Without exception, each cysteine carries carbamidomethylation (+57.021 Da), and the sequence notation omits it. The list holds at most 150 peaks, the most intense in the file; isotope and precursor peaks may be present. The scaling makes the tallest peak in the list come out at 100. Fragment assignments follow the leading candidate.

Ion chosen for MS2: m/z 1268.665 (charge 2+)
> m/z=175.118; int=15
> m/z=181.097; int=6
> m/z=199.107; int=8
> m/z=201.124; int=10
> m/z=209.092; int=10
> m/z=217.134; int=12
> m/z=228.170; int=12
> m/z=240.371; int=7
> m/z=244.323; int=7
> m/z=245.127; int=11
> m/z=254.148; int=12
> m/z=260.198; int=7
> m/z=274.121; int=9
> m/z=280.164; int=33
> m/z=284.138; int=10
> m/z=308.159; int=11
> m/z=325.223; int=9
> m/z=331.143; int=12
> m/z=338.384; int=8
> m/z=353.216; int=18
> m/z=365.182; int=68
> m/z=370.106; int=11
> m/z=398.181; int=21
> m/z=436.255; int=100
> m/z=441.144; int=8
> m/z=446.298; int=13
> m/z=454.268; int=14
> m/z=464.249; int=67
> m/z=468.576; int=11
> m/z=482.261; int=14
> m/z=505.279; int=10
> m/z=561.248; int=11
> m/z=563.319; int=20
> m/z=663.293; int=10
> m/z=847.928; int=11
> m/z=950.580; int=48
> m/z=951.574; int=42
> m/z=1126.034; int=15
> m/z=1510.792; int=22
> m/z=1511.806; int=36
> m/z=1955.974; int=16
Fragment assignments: 260.198 [y2 +LK] | 446.298 [y4 +SV] | 950.580 [y8] | 1510.792 [y12] | 1955.974 [y16] | 482.261 [b5] | 209.092 [b2-H2O] | 308.159 [b3-H2O] | 365.182 [b4-H2O] | 464.249 [b5-H2O] | 563.319 [b6-H2O] | 199.107 [a2] | 454.268 [a5] | 201.124 [internal LS] | 217.134 [internal PF-CO] | 245.127 [internal PF] | 254.148 [internal PVG] | 274.121 [internal CI] | 284.138 [internal PW] | 331.143 [internal VAC] | 353.216 [internal PVGV] | 398.181 [internal PWN] | 505.279 [internal PFFL] | 561.248 [internal PWNY] | 1511.806 [y12 M+1]
Best candidate: EPVGVVACITPWNYPFFLSVLK (fairly high, 90%)
PTMs: only the fixed ones; Elemental formula: C123H182N26O30S; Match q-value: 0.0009; Precursor neutral mass: 2535.315 Da; Order not shown by the fragments: E1-V5, A7-T10, P11-Y14, P15-L18, S19-V20, L21-K22

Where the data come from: Species sampled: Schistosoma mansoni. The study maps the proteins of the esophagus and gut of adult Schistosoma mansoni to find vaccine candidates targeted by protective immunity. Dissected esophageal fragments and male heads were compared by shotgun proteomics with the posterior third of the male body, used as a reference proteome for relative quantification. Recorded for this sample: material: male posterior third (back end); time: adult, 45 days after mouse infection; sex: male. Proteins were proteolysed with trypsin.